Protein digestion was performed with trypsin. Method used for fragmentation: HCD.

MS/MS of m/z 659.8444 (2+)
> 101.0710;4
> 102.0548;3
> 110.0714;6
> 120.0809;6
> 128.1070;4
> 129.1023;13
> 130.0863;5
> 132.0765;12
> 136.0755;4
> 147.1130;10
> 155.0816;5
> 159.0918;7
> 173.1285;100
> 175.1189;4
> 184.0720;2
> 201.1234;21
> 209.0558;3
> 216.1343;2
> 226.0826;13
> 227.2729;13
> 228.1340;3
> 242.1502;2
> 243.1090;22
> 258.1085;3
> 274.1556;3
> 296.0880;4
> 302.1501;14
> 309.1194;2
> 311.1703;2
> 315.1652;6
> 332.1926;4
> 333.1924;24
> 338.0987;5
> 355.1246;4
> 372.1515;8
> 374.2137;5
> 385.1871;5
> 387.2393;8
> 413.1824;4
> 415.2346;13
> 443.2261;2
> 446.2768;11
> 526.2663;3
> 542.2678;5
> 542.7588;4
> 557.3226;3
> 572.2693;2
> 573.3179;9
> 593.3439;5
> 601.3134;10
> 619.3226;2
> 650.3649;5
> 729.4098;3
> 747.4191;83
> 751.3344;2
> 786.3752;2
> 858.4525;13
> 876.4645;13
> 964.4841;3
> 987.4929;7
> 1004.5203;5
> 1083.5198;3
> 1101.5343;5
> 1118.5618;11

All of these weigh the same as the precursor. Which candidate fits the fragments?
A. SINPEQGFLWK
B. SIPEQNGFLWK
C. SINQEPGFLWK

(C)
Compare the matched b and y ions: 9 for A, 7 for B and 14 for C.

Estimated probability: 0.99
Fragment ions: immonium Q at 101.07, immonium E at 102.05, immonium F at 120.08, y1-18 at 129.10, y1-17 at 130.09, y1 at 147.11, internal PG at 155.08, immonium W at 159.09, a2 at 173.13, b2 at 201.12, internal IN at 228.13, internal NQ at 243.11, internal QE at 258.11, internal PGF at 302.15, b3 at 315.17, y2 at 333.19, internal NQE at 372.15, y6^2+ at 374.21, internal PGFL at 415.23, b4 at 443.23, y3 at 446.28, b5 at 572.27, y4 at 593.34, internal PGFLW at 601.31, y5 at 650.36, y6 at 747.42, y7-18 at 858.45, y7 at 876.46, y8-17 at 987.49, y8 at 1004.52, y9-17 at 1101.53, y9 at 1118.56